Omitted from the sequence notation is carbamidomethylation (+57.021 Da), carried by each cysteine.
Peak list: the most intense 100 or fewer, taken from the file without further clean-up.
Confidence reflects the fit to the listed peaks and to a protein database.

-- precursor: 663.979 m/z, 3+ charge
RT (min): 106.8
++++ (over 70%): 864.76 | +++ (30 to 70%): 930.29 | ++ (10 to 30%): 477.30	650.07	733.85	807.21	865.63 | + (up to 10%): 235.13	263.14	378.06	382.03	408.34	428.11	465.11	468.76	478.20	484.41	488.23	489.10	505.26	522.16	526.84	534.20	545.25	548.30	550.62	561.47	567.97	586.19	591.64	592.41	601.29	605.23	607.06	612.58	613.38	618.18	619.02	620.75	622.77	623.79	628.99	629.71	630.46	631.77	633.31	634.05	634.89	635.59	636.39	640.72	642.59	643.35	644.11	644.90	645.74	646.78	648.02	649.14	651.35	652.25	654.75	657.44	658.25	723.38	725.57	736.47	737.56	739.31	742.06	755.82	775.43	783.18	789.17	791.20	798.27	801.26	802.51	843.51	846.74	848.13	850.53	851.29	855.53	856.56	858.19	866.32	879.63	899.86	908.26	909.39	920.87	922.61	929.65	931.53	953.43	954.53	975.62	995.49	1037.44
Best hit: MMDFETFLPMLQHISK plus a sodium ion in place of a proton (+21.982 Da), site not determined (confidence 0.90)
Organism: Mus musculus | Precursor neutral mass: 1988.915 Da
What each peak is:
864.76  y14++
930.29  y15++
807.21  y13++
477.30  y8++
733.85  y12++
953.43  y8+
856.56  y7+
725.57  y6+
235.13  a2+
954.53  y8+ M+1
263.14  b2+
1037.44  b8+
378.06  b3+

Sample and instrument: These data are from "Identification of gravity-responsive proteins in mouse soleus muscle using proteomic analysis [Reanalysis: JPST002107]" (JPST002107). The sample under study is from Mus musculus. Enzymatic digestion was performed using trypsin. Spectra were acquired on LTQ Orbitrap Elite. Fragments were measured at unit resolution, so match them within 0.5 m/z.